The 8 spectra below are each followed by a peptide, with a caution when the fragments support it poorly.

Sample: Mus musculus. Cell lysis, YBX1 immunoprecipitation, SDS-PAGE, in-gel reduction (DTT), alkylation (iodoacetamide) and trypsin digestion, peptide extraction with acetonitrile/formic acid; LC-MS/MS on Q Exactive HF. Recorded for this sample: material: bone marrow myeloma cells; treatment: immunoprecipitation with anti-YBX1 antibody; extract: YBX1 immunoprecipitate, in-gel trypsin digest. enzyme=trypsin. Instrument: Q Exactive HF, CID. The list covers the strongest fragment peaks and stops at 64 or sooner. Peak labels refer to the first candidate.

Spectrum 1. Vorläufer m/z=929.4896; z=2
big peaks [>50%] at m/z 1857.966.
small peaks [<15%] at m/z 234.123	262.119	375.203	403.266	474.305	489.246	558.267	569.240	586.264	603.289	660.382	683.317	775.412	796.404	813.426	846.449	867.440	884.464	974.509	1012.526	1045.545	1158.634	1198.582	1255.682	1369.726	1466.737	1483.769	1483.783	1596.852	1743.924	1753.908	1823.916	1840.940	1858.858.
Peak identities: 234.123: a2; 262.119: b2; 375.203: b3; 403.266: y3; 474.305: y4; 489.246: b4; 586.264: b5-NH3; 603.289: b5; 660.382: y5; 683.317: b6-NH3; 775.412: y6; 796.404: b7-NH3; 813.426: b7; 846.449: y7; 867.440: b8-NH3; 884.464: b8; 974.509: y8; 1012.526: b9; 1045.545: y9; 1158.634: y10; 1198.582: b11; 1255.682: y11; 1369.726: y12; 1466.737: y13-NH3; 1483.769: y13; 1596.852: y14; 1743.924: y15; 1857.966: precursor
ID: NFINNPLAQADWAAK[Carbamidomethyl]K
Est. probability: 70%
Next best: none of these (confidence 30%)

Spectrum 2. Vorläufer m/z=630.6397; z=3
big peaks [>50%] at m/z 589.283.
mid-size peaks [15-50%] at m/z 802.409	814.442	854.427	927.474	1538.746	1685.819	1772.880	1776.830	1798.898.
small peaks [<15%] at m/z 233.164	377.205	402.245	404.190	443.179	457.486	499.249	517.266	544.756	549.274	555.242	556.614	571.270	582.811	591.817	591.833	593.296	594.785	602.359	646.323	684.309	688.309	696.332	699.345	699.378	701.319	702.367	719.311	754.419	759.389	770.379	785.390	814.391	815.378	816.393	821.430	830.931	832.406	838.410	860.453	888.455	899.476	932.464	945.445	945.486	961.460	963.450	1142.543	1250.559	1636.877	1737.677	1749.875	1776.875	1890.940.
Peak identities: 233.164: a2; 377.205: y3; 443.179: int. PDTE; 571.270: y5-H2O; 589.283: y5; 594.785: b10^2; 646.323: b5; 702.367: y6; 785.390: y7; 814.391: b7-H2O; 815.378: y14^2; 832.406: b7; 927.474: b8-H2O; 945.445: y8; 945.486: b8; 1776.830: y15
ID: LFTFHADIC[Carbamidomethyl]T[Dehydrated]LPDTEK
Est. probability: 50%
Next best: LFT[Dehydrated]FHADIC[Carbamidomethyl]TLPDTEK (confidence 20%); LFTFHAD[Dehydrated]IC[Carbamidomethyl]TLPDTEK (confidence 15%); none of these (confidence 15%)
Positional isomers that this scan does not fully resolve.

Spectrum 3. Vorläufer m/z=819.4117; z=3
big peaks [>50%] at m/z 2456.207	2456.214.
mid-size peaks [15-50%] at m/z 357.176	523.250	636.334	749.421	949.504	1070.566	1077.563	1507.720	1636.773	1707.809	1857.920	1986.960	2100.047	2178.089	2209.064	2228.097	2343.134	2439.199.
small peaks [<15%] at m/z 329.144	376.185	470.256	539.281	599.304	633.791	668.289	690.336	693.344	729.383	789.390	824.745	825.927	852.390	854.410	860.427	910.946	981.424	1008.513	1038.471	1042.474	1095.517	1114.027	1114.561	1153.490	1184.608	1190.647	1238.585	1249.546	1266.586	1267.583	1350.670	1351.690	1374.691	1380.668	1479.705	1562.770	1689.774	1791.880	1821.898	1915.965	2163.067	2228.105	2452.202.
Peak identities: no ion series assigned
ID: no confident match

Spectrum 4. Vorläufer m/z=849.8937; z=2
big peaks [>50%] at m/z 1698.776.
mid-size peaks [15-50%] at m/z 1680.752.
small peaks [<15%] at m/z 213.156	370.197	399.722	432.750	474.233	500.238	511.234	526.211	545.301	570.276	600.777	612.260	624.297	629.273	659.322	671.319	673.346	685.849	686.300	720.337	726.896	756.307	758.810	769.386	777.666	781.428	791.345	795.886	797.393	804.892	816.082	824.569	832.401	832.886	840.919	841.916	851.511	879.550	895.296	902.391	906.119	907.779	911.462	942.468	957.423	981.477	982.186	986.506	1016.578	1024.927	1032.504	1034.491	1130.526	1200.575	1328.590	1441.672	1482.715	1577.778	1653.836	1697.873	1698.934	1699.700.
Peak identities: 500.238: b4; 545.301: y4; 612.260: b5-NH3; 629.273: b5; 797.393: y6; 902.391: b7; 957.423: y7; 1328.590: y10; 1441.672: y11; 1698.776: precursor
ID: QELEEIC[Carbamidomethyl]HDLE[Carbamidomethyl]AR
Est. probability: 30%
Next best: QELEEIC[Carbamidomethyl]H[Carbamidomethyl]DLEAR (confidence 5%); none of these (confidence 65%)
Positional isomers that this scan does not fully resolve.

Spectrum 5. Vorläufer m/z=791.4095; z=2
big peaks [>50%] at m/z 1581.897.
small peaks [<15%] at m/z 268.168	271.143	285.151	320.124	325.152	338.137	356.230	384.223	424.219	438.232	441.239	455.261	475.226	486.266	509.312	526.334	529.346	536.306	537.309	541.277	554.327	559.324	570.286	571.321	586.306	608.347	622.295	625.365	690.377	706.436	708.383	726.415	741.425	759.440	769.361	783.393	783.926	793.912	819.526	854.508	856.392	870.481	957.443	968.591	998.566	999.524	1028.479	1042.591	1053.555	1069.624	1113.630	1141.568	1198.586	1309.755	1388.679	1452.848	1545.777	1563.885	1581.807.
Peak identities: 271.143: b3; 356.230: a4; 384.223: b4; 424.219: b5-NH3; 441.239: b5; 475.226: y3; 526.334: a6; 537.309: b6-NH3; 554.327: b6; 608.347: b7-NH3; 622.295: y4; 625.365: b7; 726.415: b8; 769.361: y5; 856.392: y6; 957.443: y7; 1028.479: y8; 1141.568: y9; 1198.586: y10; 1581.807: precursor
ID: VGNLGLATSFFNE[Carbamidomethyl]R
Est. probability: 70%
Next best: none of these (confidence 30%)

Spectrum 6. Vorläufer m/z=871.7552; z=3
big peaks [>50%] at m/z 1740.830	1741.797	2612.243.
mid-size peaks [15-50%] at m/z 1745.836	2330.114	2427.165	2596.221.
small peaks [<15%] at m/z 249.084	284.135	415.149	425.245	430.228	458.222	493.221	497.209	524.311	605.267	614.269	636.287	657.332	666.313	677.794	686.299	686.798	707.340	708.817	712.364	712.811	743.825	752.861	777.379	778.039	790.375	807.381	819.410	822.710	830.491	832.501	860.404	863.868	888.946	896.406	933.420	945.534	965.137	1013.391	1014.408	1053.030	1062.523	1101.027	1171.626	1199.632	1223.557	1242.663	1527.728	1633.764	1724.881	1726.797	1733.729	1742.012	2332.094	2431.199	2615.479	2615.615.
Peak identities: 284.135: b2; 677.794: b11-NH3^2; 686.299: b11^2; 686.798: b11^2 iso1; 712.811: b12-H2O^2; 777.379: y20^3; 830.491: y7; 945.534: y8; 1013.391: b8; 1171.626: y10; 1242.663: y11; 2330.114: y20; 2427.165: y21
ID: WPPE[Methyl]DDVC[Carbamidomethyl]KTEAPEDVDLDLKK
Est. probability: 15%
Next best: WPPED[Methyl]DVC[Carbamidomethyl]KTEAPEDVDLDLKK (confidence 10%); WPPEDD[Methyl]VC[Carbamidomethyl]KTEAPEDVDLDLKK (confidence 10%); WPPEDDVC[Carbamidomethyl]KTE[Methyl]APEDVDLDLKK (confidence 5%); none of these (confidence 60%)
Positional isomers that this scan does not fully resolve.

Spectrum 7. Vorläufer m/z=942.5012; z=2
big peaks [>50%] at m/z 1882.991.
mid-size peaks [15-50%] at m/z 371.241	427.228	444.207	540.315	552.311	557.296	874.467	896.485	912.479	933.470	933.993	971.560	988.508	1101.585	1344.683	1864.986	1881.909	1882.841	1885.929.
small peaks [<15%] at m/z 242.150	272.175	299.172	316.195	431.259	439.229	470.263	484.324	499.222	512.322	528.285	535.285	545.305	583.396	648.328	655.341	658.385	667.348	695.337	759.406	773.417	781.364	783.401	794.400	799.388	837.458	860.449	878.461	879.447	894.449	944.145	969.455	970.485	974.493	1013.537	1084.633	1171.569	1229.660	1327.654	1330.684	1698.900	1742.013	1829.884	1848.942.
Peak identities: 299.172: b3; 427.228: b4; 431.259: y3; 444.207: int. INTD; 470.263: int. LQID; 512.322: a5; 528.285: y4-NH3; 540.315: b5; 545.305: y4; 655.341: b6; 658.385: y5; 773.417: y6; 783.401: b7; 874.467: y7; 878.461: b8-H2O; 879.447: b8-NH3; 896.485: b8; 933.993: precursor-NH3^2; 970.485: y8-H2O; 988.508: y8; 1101.585: y9; 1229.660: y10; 1327.654: y11-NH3; 1344.683: y11; 1698.900: y14
ID: ANLQIDQINTDLNLE[Methyl]R
Est. probability: 80%
Next best: ANLQIDQINTDLNLER[Methyl] (confidence 10%)
Positional isomers that this scan does not fully resolve.

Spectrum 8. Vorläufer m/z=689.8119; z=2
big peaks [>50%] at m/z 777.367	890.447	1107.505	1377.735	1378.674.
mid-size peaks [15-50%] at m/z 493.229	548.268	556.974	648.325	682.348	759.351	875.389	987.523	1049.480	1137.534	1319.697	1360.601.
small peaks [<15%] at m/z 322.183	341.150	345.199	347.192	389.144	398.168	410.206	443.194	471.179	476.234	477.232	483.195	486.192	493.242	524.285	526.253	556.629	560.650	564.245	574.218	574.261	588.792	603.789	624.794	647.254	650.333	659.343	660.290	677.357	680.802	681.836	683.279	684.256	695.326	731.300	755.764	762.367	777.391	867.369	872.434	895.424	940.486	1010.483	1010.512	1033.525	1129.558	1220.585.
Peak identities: 347.192: y3; 476.234: y4; 603.789: y11^2; 648.325: y6; 680.802: precursor-H2O^2; 731.300: b7; 759.351: y7-H2O; 777.367: y7; 872.434: y8-H2O; 890.447: y8; 1107.505: y10
ID: DGVGC[Carbamidomethyl]LETAEEAK
Est. probability: 99%
Error: +0.8 ppm
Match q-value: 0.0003